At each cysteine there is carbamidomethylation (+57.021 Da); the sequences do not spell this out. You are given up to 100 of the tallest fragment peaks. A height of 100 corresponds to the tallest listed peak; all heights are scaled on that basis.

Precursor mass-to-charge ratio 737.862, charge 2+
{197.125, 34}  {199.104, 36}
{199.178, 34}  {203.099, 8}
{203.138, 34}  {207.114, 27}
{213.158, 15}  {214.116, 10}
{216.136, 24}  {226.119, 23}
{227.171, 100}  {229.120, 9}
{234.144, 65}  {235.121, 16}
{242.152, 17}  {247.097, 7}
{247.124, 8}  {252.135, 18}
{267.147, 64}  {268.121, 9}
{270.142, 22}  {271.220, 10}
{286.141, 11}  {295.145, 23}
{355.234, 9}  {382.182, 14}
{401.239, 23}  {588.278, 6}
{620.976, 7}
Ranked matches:
#1 FFSSFGNLSSPTAI: moderate
Observed mass: 1473.709 Da
Assignments: 203.138 y2, 267.147 a2, 286.141 internal SPT, 295.145 b2, 382.182 b3, 401.239 y4

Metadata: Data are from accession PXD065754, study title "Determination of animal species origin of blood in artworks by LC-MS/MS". The study identifies species-specific tryptic peptides of blood proteins from seven animal species (cat, cow, dog, goose, hen, human, pig) to determine the animal origin of blood used in artworks. Reference blood samples, model blood coatings and samples from lacquer artworks were digested and analysed by LC-MS/MS. Reference samples were each measured three times. Experimental condition: extract: tryptic peptide digest. Protein cleavage by trypsin. MS instrument: timsTOF HT.